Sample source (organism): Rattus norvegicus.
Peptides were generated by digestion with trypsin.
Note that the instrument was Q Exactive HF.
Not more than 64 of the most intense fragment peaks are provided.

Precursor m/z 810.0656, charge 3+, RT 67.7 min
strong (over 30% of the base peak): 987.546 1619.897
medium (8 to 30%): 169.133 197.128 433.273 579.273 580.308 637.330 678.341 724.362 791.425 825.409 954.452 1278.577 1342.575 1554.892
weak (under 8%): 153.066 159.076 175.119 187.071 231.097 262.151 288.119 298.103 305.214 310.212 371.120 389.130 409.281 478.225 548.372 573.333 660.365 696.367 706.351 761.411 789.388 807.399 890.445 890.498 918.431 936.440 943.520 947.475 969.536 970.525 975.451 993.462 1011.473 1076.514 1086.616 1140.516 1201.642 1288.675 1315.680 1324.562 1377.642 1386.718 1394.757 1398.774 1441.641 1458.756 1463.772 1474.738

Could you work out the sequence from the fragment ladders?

Since the precursor at m/z 810.0656 has charge 3+, its neutral mass is 2427.175 Da.

y ladder, starting at 19.018 for water plus a proton, read from the C-terminus:
y1 175.119: +156.101 = R
y2 262.151: +87.032 = S
y4 478.225: +216.074 = perhaps D + T, or E + S (order unknown)
y5 579.273: +101.048 = T
y6 678.341: +99.068 = V
y7 791.425: +113.084 = L/I
y8 890.498: +99.073 = V
y9 987.546: +97.048 = P
y10 1086.616: +99.070 = V
y11 1201.642: +115.026 = D
y12 1288.675: +87.033 = S
y? 1474.738: +186.063 = perhaps W, or A + D, or E + G (order unknown)
Beyond the last y ion, up to the whole peptide (MH+): 953.44 = a gap (residues unknown)

The b series is read from the N-terminus and starts from a proton (1.007):
b1 433.273: +432.266 = Q with the terminal +304.21
b2 580.308: +147.035 = M(+15.99)
b3 637.330: +57.022 = G
b4 724.362: +87.032 = S
b5 825.409: +101.047 = T
b6 954.452: +129.043 = E
b7 1011.473: +57.021 = G
b8 1140.516: +129.043 = E
b10 1342.575: +202.059 = perhaps A + M, or D + S (order unknown)
b11 1441.641: +99.066 = V

These singly charged ions give only part of the sequence: [TMTpro]-QM[Oxidation]GSTEGESDVPVLVT[gap 216.074]SR. Read L as L or I.

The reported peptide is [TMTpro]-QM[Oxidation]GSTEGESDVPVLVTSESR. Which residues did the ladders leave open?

216.074: SE, 216.075 by calculation
Calculated mass 2427.176 Da; observed 2427.175 Da.

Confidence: 99%
Fragment matches: 175.119 is y1 | 262.151 is y2 | 478.225 is y4 | 579.273 is y5 | 678.341 is y6 | 791.425 is y7 | 890.498 is y8 | 987.546 is y9 | 1086.616 is y10 | 1201.642 is y11 | 1288.675 is y12 | 1474.738 is y14 | 433.273 is b1 | 580.308 is b2 | 637.330 is b3 | 724.362 is b4 | 825.409 is b5 | 954.452 is b6 | 1011.473 is b7 | 1140.516 is b8 | 1342.575 is b10 | 1441.641 is b11 | 969.536 is y9-H2O | 970.525 is y9-NH3 | 573.333 is b3-CH4SO | 660.365 is b4-CH4SO | 706.351 is b4-H2O | 761.411 is b5-CH4SO | 807.399 is b5-H2O | 936.440 is b6-H2O | 947.475 is b7-CH4SO | 993.462 is b7-H2O | 1076.514 is b8-CH4SO | 1278.577 is b10-CH4SO | 1324.562 is b10-H2O | 1377.642 is b11-CH4SO | 696.367 is a4 | 159.076 is int EG-CO | 169.133 is int VP-CO | 187.071 is int EG | 197.128 is int VP | 231.097 is int TE | 288.119 is int TEG | 310.212 is int PVL | 389.130 is int GESD | 409.281 is int VPVL | 305.214 is intact tag